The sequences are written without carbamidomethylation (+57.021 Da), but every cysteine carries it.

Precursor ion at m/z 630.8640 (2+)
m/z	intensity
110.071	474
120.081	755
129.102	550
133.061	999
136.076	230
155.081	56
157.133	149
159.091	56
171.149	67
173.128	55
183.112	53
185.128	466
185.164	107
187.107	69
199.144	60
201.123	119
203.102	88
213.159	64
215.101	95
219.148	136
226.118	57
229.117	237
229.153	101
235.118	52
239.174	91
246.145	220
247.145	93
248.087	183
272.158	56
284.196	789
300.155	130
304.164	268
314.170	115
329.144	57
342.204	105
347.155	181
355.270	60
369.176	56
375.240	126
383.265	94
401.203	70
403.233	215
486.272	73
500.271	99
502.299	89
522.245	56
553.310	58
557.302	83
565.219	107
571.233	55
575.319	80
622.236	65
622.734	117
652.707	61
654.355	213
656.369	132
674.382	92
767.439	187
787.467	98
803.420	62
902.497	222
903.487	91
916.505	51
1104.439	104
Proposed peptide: VFGVVTAIDLLN 99%
Formula: C59H97N13O17
Precursor mass error: +0.7 ppm
Share of listed intensity explained: 40%
Backbone bonds with an ion: 9 of 11
Order taken from the database: V1-F2, T6-A7
Labelled peaks: F immonium = 120.081, y1 = 133.061, a2 = 219.148, y2-NH3 = 229.117, y2 = 246.145, b2 = 247.145, int(VTA) = 272.158, int(AID) = 300.155, b3 = 304.164, y3-NH3 = 342.204, a4 = 375.240, int(TAID) = 401.203, b4 = 403.233, b5 = 502.299, b7-H2O = 656.369, b7 = 674.382, b8 = 787.467, b9 = 902.497

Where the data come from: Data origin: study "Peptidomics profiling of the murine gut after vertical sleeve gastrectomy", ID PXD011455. Source organism: Mus musculus. Tissue homogenised in 6M guanidine HCl, proteins precipitated with 80% acetonitrile, HLB micro-elution SPE, reduction and alkylation; nano and normal flow LC-MS/MS on Ultimate 3000 with Q Exactive Plus, data-dependent acquisition, intact peptide search. Conditions of this sample: extract: 80% acetonitrile supernatant, HLB solid phase extraction, reduced and alkylated peptides. The workflow contained no protease digestion step.